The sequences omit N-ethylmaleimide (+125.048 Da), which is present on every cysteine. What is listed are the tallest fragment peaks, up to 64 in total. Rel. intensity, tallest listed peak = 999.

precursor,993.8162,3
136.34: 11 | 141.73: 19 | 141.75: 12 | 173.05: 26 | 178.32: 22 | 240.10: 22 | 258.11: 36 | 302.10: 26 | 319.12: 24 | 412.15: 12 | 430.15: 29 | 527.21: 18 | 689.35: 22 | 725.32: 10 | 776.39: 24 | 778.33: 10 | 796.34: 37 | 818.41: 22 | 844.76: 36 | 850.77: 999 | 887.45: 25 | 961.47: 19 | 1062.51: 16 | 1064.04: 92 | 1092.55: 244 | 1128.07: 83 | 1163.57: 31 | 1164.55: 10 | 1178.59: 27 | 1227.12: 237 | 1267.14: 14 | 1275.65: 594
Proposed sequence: GDEQPPTAGPSTSRPAPAVTTNASASTSAPR 90%
Modifications: none; Molecular formula: C122H199N39O48; Calculated mass: 2978.4330 Da; Precursor error: -2.1 ppm; Intensity explained: 57%; Backbone bonds with an ion: 13 of 30; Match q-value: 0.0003; From protein: BY PROTMAP: gi|342319739|gb|EGU11686.1| Proteophosphoglycan ppg4 [Rhodotorula glutinis ATCC 204091] (FGENESH: predicted gene_6.431, A0A0K3CFB6); Position in protein: 412-442; Organism: Rhodotorula toruloides; Neutral mass: 2978.427 Da; Stretches of unproven order: G1-D2, P10-V19, N22-A23, A25-R31
Assignments:
173.05 → b2
240.10 → int EQ-H2O
258.11 → int EQ
302.10 → b3
430.15 → b4
527.21 → b5
689.35 → y7
776.39 → y8
778.33 → b8-H2O
796.34 → b8
961.47 → y10
1062.51 → y11
1064.04 → y22 2+
1092.55 → y23 2+
1128.07 → y24 2+
1163.57 → y12
1178.59 → y25 2+
1227.12 → y26 2+
1267.14 → y27-NH3 2+
1275.65 → y27 2+

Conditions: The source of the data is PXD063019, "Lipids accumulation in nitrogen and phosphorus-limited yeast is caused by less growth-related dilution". The study's record names Yarrowia lipolytica and Rhodotorula toruloides. Conditions of this sample: strain: IFO0880; material: cells; method: label-free data-dependent acquisition, Orbitrap Fusion Lumos. The proteins underwent trypsin digestion. Fragmentation was carried out by HCD.